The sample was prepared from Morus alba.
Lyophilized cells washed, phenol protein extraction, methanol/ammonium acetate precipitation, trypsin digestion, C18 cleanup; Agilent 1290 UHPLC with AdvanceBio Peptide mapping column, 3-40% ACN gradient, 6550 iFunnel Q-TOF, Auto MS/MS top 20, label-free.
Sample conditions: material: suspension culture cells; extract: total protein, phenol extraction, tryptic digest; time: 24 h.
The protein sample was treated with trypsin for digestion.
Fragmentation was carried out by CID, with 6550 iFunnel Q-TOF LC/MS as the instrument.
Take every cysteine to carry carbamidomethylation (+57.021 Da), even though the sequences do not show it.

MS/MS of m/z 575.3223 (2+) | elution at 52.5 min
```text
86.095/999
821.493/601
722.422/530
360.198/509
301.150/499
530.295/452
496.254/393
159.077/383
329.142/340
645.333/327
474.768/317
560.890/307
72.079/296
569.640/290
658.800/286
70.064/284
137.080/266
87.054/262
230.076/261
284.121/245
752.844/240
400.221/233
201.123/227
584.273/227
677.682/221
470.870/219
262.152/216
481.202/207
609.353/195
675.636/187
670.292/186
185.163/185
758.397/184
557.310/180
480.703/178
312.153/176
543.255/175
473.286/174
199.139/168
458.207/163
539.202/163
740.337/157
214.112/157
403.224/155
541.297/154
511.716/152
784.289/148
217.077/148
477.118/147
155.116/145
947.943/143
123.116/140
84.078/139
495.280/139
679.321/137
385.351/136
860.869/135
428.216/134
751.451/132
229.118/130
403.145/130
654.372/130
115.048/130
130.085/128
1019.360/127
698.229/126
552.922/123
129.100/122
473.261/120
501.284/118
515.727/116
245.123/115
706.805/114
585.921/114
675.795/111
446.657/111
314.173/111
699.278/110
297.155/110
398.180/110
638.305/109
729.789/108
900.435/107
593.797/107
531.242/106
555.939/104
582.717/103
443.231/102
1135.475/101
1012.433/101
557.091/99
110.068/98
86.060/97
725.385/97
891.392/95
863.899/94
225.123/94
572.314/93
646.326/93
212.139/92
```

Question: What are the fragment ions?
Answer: y2 +SR = 262.15; y4 +YA = 496.25; y6 +LL = 722.42; y7 +V = 821.49; b3 +GGD = 230.08; b4 +V = 329.14; b5 +V = 428.22; b6 +L = 541.30; b7 +L = 654.37; y2-NH3 = 245.12; a2 = 87.05; a4 = 301.15; a5 = 400.22; internal DVV = 314.17; Imm-V = 72.08; Imm-L/I = 86.10

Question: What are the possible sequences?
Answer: GGDVVLLYASR
Est. probability: 98%

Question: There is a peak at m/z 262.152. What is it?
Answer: The annotation at m/z 262.152 is y2, which stands for the last 2 residues (SR), charge 1+.

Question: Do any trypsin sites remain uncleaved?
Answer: No site was missed.

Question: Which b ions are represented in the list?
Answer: b3, b4, b5, b6 and b7.

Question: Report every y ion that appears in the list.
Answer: y2, y4, y6 and y7.